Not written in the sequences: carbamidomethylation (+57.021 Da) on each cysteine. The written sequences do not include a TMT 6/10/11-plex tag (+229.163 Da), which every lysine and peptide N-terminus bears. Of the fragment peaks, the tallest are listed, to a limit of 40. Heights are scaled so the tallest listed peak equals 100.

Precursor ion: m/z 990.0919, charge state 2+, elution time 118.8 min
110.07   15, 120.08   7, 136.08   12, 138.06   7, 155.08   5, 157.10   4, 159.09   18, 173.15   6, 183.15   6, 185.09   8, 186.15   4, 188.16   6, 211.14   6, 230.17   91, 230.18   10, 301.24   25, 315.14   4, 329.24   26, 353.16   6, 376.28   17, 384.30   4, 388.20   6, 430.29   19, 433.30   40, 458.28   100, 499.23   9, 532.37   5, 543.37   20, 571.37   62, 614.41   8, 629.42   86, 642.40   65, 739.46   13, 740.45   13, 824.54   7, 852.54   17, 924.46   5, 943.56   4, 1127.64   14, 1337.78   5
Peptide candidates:
1. VELAPLPSWQPVGK [99%]
Modified residues: only the fixed ones | Error: +1.8 ppm | Share of listed intensity explained: 88% | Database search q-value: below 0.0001 | Protein match: Intercellular adhesion molecule 1 (ICAM1, P05362) | Protein positions: 116-129 | Residues whose order the peaks leave open: P7-S8, W9-Q10
Ion assignments: internal VG (157.10), immonium W (159.09), internal PL-CO (183.15), internal PS (185.09), internal PL (211.14), whole tag (230.17), a1 (301.24), internal WQ (315.14), b1 (329.24), y1 (376.28), a2 (430.29), y2 (433.30), b2 (458.28), internal PSWQ (499.23), y3 (532.37), a3 (543.37), b3 (571.37), a4 (614.41), y4 (629.42), b4 (642.40), b5 (739.46), y5-NH3 (740.45), a6 (824.54), b6 (852.54), y6 (943.56), y8 (1127.64), y10 (1337.78)

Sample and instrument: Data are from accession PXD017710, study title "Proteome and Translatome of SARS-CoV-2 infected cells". Sample source (organism): Homo sapiens. The protease here was trypsin. For these measurements the instrument was Q Exactive HF and fragmentation was done by HCD.